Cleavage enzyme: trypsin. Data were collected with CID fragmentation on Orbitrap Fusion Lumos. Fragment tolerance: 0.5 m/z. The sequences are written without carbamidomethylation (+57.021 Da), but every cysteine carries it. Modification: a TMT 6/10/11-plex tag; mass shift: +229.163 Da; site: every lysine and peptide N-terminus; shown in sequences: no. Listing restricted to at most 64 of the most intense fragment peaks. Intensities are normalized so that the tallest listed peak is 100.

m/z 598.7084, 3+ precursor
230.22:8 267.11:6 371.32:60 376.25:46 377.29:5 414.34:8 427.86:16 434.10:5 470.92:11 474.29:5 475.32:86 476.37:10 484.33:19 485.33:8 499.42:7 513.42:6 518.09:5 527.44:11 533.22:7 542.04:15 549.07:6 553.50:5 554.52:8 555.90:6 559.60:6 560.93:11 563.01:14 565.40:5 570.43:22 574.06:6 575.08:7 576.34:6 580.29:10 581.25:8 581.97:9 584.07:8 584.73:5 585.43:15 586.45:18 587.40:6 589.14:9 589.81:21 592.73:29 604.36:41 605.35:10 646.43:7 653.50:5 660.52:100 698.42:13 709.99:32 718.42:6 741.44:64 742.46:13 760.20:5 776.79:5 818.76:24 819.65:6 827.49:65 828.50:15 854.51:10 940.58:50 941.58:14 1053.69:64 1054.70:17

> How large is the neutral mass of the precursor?
Neutral mass = 3 × (m/z − 1.00728) = 1793.103 Da.

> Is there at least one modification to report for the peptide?
None.

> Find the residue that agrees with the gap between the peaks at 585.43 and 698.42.
Delta = 112.99; match: leucine or isoleucine (L/I) (residue mass 113.08).

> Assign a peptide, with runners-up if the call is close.
1) ELLLEILHEVK (confidence 99%)

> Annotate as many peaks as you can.
371.32  y4^2
376.25  y1
377.29  y1 isotope
414.34  b5^2
427.86  y5^2
470.92  b6^2
475.32  y2
476.37  y2 isotope
484.33  y6^2
527.44  b7^2
585.43  b3
586.45  y3-H2O
587.40  y3-H2O isotope
592.73  parent-H2O^3
604.36  y3
660.52  b9^2
698.42  b4
709.99  b10^2
718.42  y10^2
741.44  y4
742.46  y4 isotope
827.49  b5
828.50  b5 isotope
854.51  y5
940.58  b6
941.58  b6 isotope
1053.69  b7
1054.70  b7 isotope

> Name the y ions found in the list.
y1, y2, y3, y4, y5, y6 and y10.

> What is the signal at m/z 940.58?
The identity of the m/z 940.58 peak is b6: the first 6 residues (ELLLEI), charge 1+.